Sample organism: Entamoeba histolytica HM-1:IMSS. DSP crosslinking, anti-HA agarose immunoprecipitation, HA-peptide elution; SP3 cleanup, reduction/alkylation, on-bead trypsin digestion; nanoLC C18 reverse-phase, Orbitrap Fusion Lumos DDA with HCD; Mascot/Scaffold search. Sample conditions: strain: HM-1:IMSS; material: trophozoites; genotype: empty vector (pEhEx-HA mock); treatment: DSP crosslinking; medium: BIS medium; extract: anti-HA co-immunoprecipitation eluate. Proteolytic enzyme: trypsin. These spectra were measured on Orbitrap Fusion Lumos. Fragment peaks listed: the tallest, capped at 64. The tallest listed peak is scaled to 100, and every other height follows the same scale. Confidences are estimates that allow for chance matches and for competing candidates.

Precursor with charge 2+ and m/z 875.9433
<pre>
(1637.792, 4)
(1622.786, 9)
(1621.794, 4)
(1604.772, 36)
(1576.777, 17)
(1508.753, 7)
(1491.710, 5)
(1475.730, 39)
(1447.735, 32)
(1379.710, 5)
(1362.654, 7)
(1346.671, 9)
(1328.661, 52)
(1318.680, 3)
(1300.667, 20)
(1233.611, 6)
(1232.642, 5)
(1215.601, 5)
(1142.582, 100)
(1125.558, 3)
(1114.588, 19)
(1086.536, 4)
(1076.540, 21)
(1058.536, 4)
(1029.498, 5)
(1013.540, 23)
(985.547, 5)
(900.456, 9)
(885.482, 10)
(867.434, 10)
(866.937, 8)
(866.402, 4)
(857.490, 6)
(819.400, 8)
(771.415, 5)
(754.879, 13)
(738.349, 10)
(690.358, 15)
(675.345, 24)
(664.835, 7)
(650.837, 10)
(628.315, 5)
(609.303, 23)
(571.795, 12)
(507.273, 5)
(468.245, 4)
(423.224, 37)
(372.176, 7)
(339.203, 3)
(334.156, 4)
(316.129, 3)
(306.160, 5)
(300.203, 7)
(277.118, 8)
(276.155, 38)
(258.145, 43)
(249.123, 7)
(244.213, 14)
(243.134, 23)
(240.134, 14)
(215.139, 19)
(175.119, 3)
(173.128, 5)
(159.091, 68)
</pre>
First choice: IEEFRPLQEWFEK
Estimated confidence: 0.99
Elemental formula: C83H119N19O23
Calculated mass: 1749.8726 Da
Error: -0.3 ppm
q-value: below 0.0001
Peak identities: 159.09: imm W | 215.14: a2 | 243.13: b2 | 249.12: internal EF-CO | 258.15: y2-H2O | 276.16: y2 | 277.12: internal EF | 306.16: internal WF-CO | 316.13: internal EW | 334.16: internal WF | 339.20: internal PLQ | 372.18: b3 | 423.22: y3 | 468.25: internal PLQE | 507.27: b8^2+ | 571.80: b9^2+ | 609.30: y4 | 664.84: b10^2+ | 675.35: b5 | 690.36: y10^2+ | 738.35: y5 | 754.88: y11^2+ | 819.40: y12^2+ | 857.49: a7 | 866.40: y6 | 866.94: p-H2O^2+ | 867.43: p-NH3^2+ | 885.48: b7 | 985.55: a8 | 1013.54: b8 | 1058.54: y8-H2O | 1076.54: y8 | 1114.59: a9 | 1125.56: b9-NH3 | 1142.58: b9 | 1232.64: y9 | 1300.67: a10 | 1328.66: b10 | 1379.71: y10 | 1447.74: a11 | 1475.73: b11 | 1508.75: y11 | 1576.78: a12 | 1604.77: b12 | 1637.79: y12